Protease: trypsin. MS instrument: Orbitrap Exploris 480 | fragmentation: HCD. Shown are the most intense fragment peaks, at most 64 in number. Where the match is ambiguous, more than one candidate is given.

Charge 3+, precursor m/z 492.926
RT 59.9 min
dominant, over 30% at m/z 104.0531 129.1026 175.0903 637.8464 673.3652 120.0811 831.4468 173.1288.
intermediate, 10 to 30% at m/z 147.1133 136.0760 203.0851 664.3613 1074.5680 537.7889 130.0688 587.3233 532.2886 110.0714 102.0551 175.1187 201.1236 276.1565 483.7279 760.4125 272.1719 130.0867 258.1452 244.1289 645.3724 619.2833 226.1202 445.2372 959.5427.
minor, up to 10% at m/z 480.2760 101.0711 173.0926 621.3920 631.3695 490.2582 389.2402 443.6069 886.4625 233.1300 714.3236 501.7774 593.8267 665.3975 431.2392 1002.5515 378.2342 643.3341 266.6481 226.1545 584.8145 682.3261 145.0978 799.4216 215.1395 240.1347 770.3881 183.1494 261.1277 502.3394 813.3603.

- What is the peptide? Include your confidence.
  #1 MATVDKAEELLEK [0.99]

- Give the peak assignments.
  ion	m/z
M immonium	104.05
y1-H2O+	129.10
a2+	175.09
y11++	637.85
y12++	673.37
y7+	831.45
int. TV-CO	173.13
y1+	147.11
b2+	203.09
y12-H2O++	664.36
y9+	1074.57
y9++	537.79
y2-NH3++	130.07
y10++	587.32
E immonium	102.06
int. TV	201.12
y2+	276.16
y6+	760.41
y1-NH3+	130.09
y2-H2O+	258.15
int. DK	244.13
y8+	959.54
y8++	480.28
int. AT	173.09
y5+	631.37
y3+	389.24
int. AT-CO	145.10

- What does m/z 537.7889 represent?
  m/z 537.7889 corresponds to y9++, i.e. the last 9 residues (DKAEELLEK), charge 2+.